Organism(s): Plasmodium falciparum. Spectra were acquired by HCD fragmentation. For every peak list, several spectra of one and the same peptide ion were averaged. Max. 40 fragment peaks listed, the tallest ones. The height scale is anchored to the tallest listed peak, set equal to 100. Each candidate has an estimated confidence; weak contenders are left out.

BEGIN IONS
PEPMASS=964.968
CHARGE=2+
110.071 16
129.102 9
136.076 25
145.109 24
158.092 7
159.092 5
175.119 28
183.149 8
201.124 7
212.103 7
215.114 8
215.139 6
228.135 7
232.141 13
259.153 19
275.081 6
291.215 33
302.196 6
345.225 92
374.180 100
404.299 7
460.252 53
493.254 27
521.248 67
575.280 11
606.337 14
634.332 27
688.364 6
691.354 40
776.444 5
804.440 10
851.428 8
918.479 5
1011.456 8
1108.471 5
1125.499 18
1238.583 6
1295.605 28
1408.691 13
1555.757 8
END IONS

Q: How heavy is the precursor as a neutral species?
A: From (m/z − 1.00728) × 2 we get 1927.921 Da.

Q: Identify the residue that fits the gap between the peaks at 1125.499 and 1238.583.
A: The residue mass of leucine or isoleucine (L/I) is 113.084, which matches the gap of 113.084.

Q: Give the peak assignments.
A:
immonium Y	136.076
whole tag	145.109
y1-17	158.092
y1	175.119
y2-17	215.114
int(IN)	228.135
y2	232.141
b1	259.153
int(NC(+57.02))	275.081
y3	345.225
b2	374.180
y4	460.252
a3	493.254
b3	521.248
y5	575.280
a4	606.337
b4	634.332
y6	688.364
b5	691.354
a6	776.444
b6	804.440
y7	851.428
b7	918.479
y8	1011.456
y9-17	1108.471
y9	1125.499
y10	1238.583
y11	1295.605
y12	1408.691
y13	1555.757

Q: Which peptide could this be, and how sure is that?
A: (+144.10)-NDFLGINC(+57.02)YIDDIGR [99%]

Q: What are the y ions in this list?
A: y1, y2, y3, y4, y5, y6, y7, y8, y9, y10, y11, y12 and y13.